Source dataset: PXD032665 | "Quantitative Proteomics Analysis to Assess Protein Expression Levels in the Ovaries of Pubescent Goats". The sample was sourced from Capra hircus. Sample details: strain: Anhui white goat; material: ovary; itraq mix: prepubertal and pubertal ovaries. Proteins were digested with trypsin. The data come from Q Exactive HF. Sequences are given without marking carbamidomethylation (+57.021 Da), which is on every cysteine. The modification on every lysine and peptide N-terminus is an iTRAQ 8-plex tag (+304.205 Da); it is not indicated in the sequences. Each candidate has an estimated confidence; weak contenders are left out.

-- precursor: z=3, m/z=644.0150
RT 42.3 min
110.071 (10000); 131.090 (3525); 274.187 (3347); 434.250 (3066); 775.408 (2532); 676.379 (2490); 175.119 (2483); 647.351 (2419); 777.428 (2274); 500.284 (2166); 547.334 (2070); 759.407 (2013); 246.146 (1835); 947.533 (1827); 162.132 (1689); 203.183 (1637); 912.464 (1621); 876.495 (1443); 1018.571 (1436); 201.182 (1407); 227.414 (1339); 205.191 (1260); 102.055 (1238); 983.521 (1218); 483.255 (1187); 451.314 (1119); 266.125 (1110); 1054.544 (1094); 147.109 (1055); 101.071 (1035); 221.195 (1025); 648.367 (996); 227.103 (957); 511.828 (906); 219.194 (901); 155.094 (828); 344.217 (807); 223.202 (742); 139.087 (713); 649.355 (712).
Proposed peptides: {"ELETVAAHQFPEVR": "99%"}
PTMs: only the fixed ones | Elemental formula: C79[13C]7H136N23[15N]O26 | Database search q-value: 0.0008 | Precursor neutral mass: 1929.023 Da | Stretches of unproven order: P11-E12
Identified fragments: 175.119 y(1) | 274.187 y(2) | 500.284 y(4) | 647.351 y(5) | 775.408 y(6) | 912.464 y(7) | 1054.544 y(9) | 434.250 b(1) | 547.334 b(2) | 676.379 b(3) | 777.428 b(4) | 876.495 b(5) | 947.533 b(6) | 1018.571 b(7) | 483.255 y(4)-NH3 | 759.407 b(4)-H2O | 227.103 internal PE | 266.125 internal HQ | 101.071 imm(Q) | 102.055 imm(E) | 110.071 imm(H)